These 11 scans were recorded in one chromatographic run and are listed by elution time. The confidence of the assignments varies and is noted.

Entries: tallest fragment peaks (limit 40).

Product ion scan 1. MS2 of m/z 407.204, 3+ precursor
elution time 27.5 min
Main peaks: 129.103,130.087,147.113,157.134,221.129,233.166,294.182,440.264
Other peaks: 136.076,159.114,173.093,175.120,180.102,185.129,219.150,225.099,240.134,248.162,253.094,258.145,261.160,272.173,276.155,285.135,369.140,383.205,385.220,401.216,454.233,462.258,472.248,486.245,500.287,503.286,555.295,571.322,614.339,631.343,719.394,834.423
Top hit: TFHDKESVEK (prob. 99%)
Theoretical neutral mass: 1218.5881 Da
Specificity: one end was not made by the enzyme
Identified fragments: 147.113 = y1, 129.103 = y1-H2O, 130.087 = y1-NH3, 221.129 = a2, 486.245 = y8^2, 258.145 = y2-H2O, 719.394 = y6, 276.155 = y2, 834.423 = y7, 462.258 = y4

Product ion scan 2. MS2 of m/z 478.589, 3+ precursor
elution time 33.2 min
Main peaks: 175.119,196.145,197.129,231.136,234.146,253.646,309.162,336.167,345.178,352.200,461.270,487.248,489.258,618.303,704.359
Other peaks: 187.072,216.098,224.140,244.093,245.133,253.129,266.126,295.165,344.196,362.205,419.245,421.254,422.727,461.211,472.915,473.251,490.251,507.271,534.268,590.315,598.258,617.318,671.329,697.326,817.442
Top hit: none found

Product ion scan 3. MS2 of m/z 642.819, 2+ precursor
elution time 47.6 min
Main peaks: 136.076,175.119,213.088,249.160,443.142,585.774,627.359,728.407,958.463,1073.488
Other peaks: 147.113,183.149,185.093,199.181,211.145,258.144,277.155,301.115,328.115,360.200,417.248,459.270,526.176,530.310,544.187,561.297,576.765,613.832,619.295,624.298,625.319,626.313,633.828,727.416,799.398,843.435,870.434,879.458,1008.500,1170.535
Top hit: LPDDDTPAVGAGR selected as M+1 (prob. 99%)
Theoretical neutral mass: 1282.6153 Da
Identified fragments: 627.359 = y7, 1073.488 = y11, 175.119 = y1, 728.407 = y8, 585.774 = y12^2, 443.142 = PDDD internal, 958.463 = y10, 213.088 = PD internal, 360.200 = y4, 328.115 = PDD internal, 183.149 = a2, 843.435 = y9, 1170.535 = y12, 544.187 = PDDDT internal, 185.093 = PD-CO internal, 576.765 = y12-H2O^2, 459.270 = y5, 211.145 = b2, 530.310 = y6

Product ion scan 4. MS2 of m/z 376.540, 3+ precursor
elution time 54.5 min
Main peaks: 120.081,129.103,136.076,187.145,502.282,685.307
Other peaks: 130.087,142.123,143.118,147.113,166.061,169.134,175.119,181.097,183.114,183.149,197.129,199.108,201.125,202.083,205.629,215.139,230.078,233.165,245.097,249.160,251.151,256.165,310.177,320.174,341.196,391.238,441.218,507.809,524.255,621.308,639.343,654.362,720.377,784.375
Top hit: TIKVPM(+15.99)MYK selected as M+1 (prob. 90%)
Theoretical neutral mass: 1125.5926 Da
Identified fragments: 129.103 = y1-H2O, 136.076 = immonium Y, 187.145 = a2, 685.307 = y5, 621.308 = y5-CH4SO, 147.113 = y1, 130.087 = y1-NH3, 310.177 = y2, 720.377 = y6-CH4SO, 215.139 = b2, 441.218 = y3, 784.375 = y6, 197.129 = b2-H2O, 524.255 = y4-CH4SO

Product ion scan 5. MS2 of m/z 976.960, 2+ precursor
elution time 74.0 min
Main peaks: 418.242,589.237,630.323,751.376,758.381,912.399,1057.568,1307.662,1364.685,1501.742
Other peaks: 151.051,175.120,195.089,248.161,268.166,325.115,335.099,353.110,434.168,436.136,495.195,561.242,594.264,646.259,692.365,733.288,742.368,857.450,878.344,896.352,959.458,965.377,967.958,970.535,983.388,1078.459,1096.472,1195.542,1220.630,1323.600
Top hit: NQDHVVNTEFDEYLTK selected as M+1 (prob. 60%); else something else (prob. 40%)
Identified fragments: 967.958 = prec-NH3^2, 248.161 = y2, 495.195 = b4, 594.264 = b5

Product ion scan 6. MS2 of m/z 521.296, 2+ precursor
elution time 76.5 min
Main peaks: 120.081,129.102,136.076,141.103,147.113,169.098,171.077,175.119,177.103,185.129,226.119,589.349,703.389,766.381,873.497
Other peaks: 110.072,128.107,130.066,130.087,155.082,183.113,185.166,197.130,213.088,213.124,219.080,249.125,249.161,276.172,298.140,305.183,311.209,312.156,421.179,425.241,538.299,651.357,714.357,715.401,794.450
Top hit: (+26.02)-AAGLNPVFAR (prob. 75%); else something else (prob. 25%)
Identified fragments: 141.103 = a2, 226.119 = b3, 589.349 = y5, 873.497 = y8, 169.098 = b2, 120.081 = immonium F, 703.389 = y6, 175.119 = y1

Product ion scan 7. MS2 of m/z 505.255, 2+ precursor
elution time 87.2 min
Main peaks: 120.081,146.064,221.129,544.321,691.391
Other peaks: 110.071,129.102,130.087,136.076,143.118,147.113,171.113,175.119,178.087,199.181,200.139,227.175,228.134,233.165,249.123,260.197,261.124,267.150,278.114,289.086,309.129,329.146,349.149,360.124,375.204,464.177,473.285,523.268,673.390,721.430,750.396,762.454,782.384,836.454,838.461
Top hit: (+42.01)-MDAYNIIK (prob. 70%); else something else (prob. 30%)
Identified fragments: 146.064 = a1, 147.113 = y1, 136.076 = immonium Y, 129.102 = y1-H2O, 130.087 = y1-NH3, 836.454 = y7, 349.149 = AYN internal, 721.430 = y6, 360.124 = b3, 464.177 = DAYN internal, 289.086 = b2, 260.197 = y2

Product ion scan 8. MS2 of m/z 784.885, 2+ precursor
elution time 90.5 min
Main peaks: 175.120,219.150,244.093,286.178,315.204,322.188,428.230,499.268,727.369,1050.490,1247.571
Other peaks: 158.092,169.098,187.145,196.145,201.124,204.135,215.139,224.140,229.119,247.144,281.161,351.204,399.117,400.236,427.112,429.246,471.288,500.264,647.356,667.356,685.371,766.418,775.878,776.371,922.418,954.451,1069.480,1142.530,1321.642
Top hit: VFGTLGQNDDGLFGK selected as M+1 (prob. 45%); else something else (prob. 55%)
Identified fragments: 219.150 = a2, 1050.490 = y10, 351.204 = y3, 775.878 = prec-NH3^2, 247.144 = b2, 204.135 = y2, 685.371 = b7-H2O, 1321.642 = y13

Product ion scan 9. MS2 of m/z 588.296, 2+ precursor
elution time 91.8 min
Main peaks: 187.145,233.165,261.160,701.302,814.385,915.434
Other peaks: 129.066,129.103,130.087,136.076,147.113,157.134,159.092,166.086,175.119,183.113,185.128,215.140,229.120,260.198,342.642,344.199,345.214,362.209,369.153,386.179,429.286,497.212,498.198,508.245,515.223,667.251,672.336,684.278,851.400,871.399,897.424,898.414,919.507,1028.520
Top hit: FITLWEN(-17.03)NR (prob. 35%); else FITLWENN(-17.03)R (prob. 35%); else something else (prob. 30%)
Identified fragments (best match): 915.434 = y7, 233.165 = a2, 701.302 = y5, 814.385 = y6, 261.160 = b2, 187.145 = IT-CO internal, 515.223 = y4, 386.179 = y3, 159.092 = immonium W, 344.199 = b3-H2O, 362.209 = b3, 215.140 = IT internal, 684.278 = y5-NH3, 898.414 = y7-NH3, 369.153 = y3-NH3, 1028.520 = y8, 897.424 = y7-H2O, 498.198 = y4-NH3, 342.642 = y5-NH3^2, 175.119 = y1, 497.212 = y4-H2O

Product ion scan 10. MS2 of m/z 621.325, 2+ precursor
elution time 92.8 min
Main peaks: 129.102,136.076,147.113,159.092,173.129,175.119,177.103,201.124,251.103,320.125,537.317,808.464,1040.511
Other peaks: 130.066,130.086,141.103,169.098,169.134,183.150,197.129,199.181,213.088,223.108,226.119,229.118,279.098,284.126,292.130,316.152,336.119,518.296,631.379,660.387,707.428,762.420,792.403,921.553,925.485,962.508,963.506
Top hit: SIDYMIELTR selected as M+1 (prob. 90%)
Theoretical neutral mass: 1239.6169 Da
Identified fragments: 173.129 = a2, 136.076 = immonium Y, 175.119 = y1, 1040.511 = y8, 201.124 = b2, 631.379 = y5, 762.420 = y6, 925.485 = y7, 316.152 = b3, 518.296 = y4

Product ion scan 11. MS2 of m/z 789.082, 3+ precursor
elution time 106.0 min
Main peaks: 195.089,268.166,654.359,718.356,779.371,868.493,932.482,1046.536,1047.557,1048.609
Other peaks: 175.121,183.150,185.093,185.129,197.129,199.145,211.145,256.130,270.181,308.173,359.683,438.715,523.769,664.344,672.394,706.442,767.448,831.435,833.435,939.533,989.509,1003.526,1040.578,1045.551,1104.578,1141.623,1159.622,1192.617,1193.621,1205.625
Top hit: GHLAADVDPLGITTATLPELGM(+15.99)R selected as M+1 (prob. 90%); else GHLAADVDPLGITTATLP(+15.99)ELGMR selected as M+1 (prob. 5%)
Theoretical neutral mass: 2363.2155 Da
Identified fragments (best match): 718.356 = y6, 654.359 = y6-CH4SO, 1046.536 = b11, 779.371 = b8, 932.482 = y8, 268.166 = PLG internal, 195.089 = b2, 868.493 = y8-CH4SO, 1159.622 = b12, 308.173 = b3, 831.435 = y7, 989.509 = b10, 664.344 = b7, 175.121 = y1, 438.715 = b9^2, 1141.623 = y11-CH4SO, 185.129 = LA internal, 1003.526 = y9, 1040.578 = y10-CH4SO, 939.533 = y9-CH4SO, 523.769 = b11^2, 183.150 = PL-CO internal, 1104.578 = y10, 1205.625 = y11, 359.683 = y6^2, 767.448 = y7-CH4SO, 211.145 = PL internal

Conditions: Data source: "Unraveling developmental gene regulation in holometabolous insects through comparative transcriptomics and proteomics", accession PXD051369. Sample origin: Bombyx mori. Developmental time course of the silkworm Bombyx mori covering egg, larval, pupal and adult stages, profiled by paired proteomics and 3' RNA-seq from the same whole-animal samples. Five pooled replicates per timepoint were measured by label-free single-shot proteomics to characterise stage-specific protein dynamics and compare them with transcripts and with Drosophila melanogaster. Experimental condition: material: whole animal; time: pupa, day 3 post-pupation; stage: pupa. Protease used: trypsin. For these measurements the instrument was Orbitrap Exploris 480 and fragmentation was done by HCD.